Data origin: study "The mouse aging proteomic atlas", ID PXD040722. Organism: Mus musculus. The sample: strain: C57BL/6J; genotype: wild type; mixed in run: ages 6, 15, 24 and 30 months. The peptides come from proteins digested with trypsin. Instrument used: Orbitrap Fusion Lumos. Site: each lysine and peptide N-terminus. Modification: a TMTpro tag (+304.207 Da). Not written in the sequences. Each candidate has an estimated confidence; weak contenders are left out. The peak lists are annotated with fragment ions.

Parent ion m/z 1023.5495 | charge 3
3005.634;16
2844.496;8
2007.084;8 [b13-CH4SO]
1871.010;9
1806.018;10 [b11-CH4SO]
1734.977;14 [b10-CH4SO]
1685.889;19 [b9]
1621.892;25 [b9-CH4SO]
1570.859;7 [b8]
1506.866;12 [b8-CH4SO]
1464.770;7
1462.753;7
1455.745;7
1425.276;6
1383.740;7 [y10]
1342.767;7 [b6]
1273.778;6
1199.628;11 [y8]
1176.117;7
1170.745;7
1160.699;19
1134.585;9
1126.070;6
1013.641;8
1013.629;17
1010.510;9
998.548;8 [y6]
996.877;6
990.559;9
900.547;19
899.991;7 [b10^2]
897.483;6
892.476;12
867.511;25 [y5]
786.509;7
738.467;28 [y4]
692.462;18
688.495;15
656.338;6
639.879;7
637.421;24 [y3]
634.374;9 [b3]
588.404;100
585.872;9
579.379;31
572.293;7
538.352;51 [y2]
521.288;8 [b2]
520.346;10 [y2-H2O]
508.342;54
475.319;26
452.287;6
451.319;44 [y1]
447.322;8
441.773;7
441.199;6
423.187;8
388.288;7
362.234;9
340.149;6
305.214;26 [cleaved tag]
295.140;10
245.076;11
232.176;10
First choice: SELKM[Oxidation]EIDDLASNMETVSK (confident)
Modified residues: oxidation on M5
Explained intensity: 39%
Stretches of unproven order: S1-E2, K4-E6, I7-D8, S12-N13